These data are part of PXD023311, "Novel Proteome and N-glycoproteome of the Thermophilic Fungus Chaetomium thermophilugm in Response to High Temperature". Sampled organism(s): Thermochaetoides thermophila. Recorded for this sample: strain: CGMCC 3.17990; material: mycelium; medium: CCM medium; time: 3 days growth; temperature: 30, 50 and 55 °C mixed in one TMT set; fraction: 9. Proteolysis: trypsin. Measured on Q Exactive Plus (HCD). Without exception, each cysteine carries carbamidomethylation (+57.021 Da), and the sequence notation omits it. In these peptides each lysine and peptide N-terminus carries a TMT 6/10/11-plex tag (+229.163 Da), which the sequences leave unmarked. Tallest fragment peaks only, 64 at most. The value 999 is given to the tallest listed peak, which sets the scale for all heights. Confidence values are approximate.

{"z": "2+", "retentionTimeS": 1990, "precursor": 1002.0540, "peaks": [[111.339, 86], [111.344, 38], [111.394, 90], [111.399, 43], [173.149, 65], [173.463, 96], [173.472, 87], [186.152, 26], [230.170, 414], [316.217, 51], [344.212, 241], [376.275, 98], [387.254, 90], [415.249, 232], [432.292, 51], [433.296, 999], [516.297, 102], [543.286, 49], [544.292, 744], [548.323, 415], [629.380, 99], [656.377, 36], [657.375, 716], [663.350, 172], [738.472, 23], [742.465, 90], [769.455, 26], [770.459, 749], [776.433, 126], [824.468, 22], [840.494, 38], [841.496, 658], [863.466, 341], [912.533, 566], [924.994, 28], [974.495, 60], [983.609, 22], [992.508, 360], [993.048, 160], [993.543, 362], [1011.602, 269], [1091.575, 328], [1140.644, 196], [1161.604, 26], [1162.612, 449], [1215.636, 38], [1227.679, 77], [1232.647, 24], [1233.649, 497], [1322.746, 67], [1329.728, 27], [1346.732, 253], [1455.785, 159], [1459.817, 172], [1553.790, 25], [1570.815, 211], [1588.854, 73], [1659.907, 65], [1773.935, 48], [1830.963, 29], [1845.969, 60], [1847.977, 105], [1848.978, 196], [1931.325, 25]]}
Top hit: NAELLAAVESLDN(deam)GK
Certainty: near certain
Alternatives: none in contention
PTMs: deamidation on N13; Formula: C81[13C]8H149N19[15N]2O30; Calculated monoisotopic mass: 2002.0988 Da; Intensity explained: 89%; Bonds covered: 14 of 14; Species: Chaetomium thermophilum; Neutral mass: 2002.093 Da; Order taken from the database: none
Peak identities: 433.296 (y2), 770.459 (b5), 544.292 (b3), 657.375 (b4), 841.496 (b6), 912.533 (b7), 1233.649 (y10), 1162.612 (y9), 548.323 (y3), 230.170 (intact tag), 993.543 (precursor-17(2+)), 992.508 (y7), 863.466 (y6), 1091.575 (y8), 1011.602 (b8), 1346.732 (y11), 344.212 (b1), 415.249 (b2), 1570.815 (b13), 1140.644 (b9), 663.350 (y4), 1459.817 (y12), 993.048 (precursor-18(2+)), 1455.785 (b12), 776.433 (y5), 516.297 (a3), 629.380 (a4), 376.275 (y1), 742.465 (a5), 387.254 (a2), 1227.679 (b10), 1588.854 (y13), 1322.746 (b11-18), 1659.907 (y14), 974.495 (y7-18), 316.217 (a1), 1215.636 (y10-18), 1553.790 (b13-17), 983.609 (a8), 824.468 (b6-17)